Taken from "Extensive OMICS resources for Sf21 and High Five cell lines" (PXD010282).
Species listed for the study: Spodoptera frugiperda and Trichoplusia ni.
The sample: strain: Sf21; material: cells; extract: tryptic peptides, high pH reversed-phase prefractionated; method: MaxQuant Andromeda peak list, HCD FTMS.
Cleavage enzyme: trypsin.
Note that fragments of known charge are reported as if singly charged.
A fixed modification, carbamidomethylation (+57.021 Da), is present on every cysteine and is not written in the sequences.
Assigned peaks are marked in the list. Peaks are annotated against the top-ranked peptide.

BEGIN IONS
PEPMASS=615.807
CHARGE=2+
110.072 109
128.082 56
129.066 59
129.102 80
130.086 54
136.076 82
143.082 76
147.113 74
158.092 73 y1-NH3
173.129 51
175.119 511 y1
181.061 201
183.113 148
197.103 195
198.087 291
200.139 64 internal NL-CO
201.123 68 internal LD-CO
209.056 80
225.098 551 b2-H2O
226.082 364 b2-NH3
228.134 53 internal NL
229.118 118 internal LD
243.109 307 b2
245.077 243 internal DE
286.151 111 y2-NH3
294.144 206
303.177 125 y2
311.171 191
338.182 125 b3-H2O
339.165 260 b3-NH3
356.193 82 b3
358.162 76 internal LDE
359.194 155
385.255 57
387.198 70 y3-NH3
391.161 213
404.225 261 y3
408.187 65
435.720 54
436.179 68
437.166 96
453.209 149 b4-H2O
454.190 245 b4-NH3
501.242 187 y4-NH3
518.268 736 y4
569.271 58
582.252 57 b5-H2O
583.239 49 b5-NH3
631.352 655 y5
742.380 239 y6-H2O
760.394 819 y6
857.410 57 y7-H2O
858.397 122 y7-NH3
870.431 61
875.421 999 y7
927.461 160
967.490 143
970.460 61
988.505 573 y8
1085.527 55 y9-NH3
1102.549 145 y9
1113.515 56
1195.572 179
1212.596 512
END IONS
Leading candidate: QNLDEINTQR, 0.99
Mods: none
Calculated monoisotopic mass: 1229.6000 Da
Share of listed intensity explained: 69%
Backbone bonds with an ion: 9 of 9
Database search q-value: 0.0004
Neutral mass: 1229.599 Da
Order taken from the database: none